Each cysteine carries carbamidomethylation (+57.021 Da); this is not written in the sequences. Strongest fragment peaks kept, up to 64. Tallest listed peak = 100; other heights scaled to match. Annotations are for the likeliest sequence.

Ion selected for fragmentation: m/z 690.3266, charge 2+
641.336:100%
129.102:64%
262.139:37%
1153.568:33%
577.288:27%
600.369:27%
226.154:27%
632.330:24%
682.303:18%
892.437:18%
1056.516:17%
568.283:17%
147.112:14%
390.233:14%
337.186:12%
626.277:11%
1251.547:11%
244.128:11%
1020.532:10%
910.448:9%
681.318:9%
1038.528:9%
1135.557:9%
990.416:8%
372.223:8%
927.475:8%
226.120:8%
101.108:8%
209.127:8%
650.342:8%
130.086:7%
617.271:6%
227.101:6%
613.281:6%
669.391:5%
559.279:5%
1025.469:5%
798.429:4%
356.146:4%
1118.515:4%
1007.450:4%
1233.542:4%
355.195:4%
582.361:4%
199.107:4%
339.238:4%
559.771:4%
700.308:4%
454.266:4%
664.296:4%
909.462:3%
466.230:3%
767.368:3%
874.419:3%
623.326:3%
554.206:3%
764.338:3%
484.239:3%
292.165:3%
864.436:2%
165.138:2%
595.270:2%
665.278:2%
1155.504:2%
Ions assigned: 147.11 y1 +K; 262.14 y2 +D; 390.23 y3 +K; 600.37 y5 +PL; 767.37 y6 +S[Phospho]; 1251.55 y10; 626.28 y10 2+; 226.15 b2 +KP; 355.20 b3 +E; 484.24 b4 +E; 613.28 b5 +E; 990.42 b8 +S[Phospho]PL; 1118.52 b9 +K; 1233.54 b10 +D; 617.27 b10 2+; 129.10 y1-H2O; 130.09 y1-NH3; 244.13 y2-H2O; 372.22 y3-H2O; 582.36 y5-H2O; 669.39 y6-H3PO4; 798.43 y7-H3PO4; 927.48 y8-H3PO4; 1007.45 y8-H2O; 1056.52 y9-H3PO4; 1153.57 y10-H3PO4; 577.29 y10-H3PO4 2+; 209.13 b2-NH3; 337.19 b3-H2O; 466.23 b4-H2O; 595.27 b5-H2O; 682.30 b6-H3PO4; 892.44 b8-H3PO4; 1020.53 b9-H3PO4; 1135.56 b10-H3PO4; 568.28 b10-H3PO4 2+; 101.11 a1; 641.34 p-H3PO4 2+; 681.32 p-H2O 2+; 199.11 internal-PE-CO; 227.10 internal-PE; 339.24 internal-PLK; 356.15 internal-PEE; 454.27 internal-PLKD
First choice: KPEEES[Phospho]PLKDK
Estimated confidence: 0.99
PTMs: phosphorylation on S6
Elemental formula: C56H95N14O24P
Calculated mass: 1378.6381 Da
Precursor mass error: +0.4 ppm
Bond coverage: 9 of 10

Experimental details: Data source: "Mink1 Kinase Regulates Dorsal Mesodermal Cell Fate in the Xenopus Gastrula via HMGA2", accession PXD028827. The sample derives from Xenopus tropicalis. Sample conditions: material: whole embryo lysate, soluble fraction; genotype: mink1 crispant; treatment: Cas9 with mink1 sgRNA injection; time: stage 12. These spectra were measured on LTQ Orbitrap Elite.